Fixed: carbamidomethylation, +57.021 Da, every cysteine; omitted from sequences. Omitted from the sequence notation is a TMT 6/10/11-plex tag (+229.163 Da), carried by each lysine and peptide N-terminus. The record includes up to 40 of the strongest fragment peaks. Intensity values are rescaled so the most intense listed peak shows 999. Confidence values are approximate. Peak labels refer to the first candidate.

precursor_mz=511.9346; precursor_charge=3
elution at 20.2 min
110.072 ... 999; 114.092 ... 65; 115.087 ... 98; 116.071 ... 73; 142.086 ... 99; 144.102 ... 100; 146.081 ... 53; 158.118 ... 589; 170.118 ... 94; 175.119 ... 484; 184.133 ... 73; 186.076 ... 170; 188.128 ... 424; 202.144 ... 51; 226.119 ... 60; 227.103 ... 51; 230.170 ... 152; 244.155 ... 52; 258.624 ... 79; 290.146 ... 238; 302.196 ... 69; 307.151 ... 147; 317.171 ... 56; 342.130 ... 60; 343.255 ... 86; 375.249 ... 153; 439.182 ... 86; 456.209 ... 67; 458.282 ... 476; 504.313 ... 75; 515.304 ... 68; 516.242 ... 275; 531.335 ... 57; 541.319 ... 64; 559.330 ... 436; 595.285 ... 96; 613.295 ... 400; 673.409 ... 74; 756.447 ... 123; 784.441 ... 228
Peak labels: 175.119 (y1 +R) | 290.146 (y2 +D) | 516.242 (y4 +PE) | 258.624 (y4^2) | 613.295 (y5 +P) | 307.151 (y5^2) | 343.255 (b1 +L) | 458.282 (b2 +N[+0.9840]) | 559.330 (b3 +T) | 784.441 (b5 +PQ) | 595.285 (y5-H2O) | 541.319 (b3-H2O) | 531.335 (a3) | 756.447 (a5) | 226.119 (internal PQ) | 227.103 (internal PE) | 342.130 (internal PED) | 439.182 (internal PPED) | 110.072 (imm(H)) | 230.170 (intact tag)
Peptide call: LN[+0.9840]TPQHPPEDR (99%)
Modified residues: deamidation on N2; Formula: C63[13C]4H105N18[15N]O22; Monoisotopic mass: 1532.7786 Da; Mass error: +2.2 ppm; Backbone bonds with an ion: 8 of 10; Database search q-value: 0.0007; Neutral mass: 1532.782 Da

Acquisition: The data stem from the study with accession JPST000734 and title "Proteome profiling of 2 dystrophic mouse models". The sample was sourced from Mus musculus. Experimental condition: strain: C57BL/6 background; material: tibialis anterior muscle; health: mixed: healthy and Duchenne muscular dystrophy models; time: 80 weeks of age; multiplexed genotypes: wild type, mdx, mdx52 (3 mice each); fraction: IEF fraction 46. Protein cleavage by trypsin. MS/MS on Q Exactive, fragmentation by HCD.